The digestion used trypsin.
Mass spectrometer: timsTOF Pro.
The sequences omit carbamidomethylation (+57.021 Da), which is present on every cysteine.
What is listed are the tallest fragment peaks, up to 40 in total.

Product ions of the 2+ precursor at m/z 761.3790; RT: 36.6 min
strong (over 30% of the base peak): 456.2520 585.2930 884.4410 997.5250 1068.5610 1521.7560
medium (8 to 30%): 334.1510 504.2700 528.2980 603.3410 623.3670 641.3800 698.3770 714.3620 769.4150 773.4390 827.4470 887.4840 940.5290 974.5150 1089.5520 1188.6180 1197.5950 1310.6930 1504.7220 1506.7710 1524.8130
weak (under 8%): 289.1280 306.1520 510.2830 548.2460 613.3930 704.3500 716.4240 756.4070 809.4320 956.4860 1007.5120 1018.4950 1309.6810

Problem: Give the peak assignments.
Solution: 504.2700 y4, 603.3410 y5 +V, 716.4240 y6 +L, 773.4390 y7 +G, 887.4840 y8 +N, 974.5150 y9 +S, 1089.5520 y10 +D, 1188.6180 y11 +V, 334.1510 b2 +WF, 548.2460 b4 +VD, 1018.4950 b9, 756.4070 y7-NH3, 306.1520 a2, 1521.7560 parent

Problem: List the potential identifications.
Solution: WFVDSNGLVTLDR 99%

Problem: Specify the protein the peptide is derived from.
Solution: Malic enzyme (PDIGIT_LOCUS8353, A0A9W4UGG4), residues 363 to 375.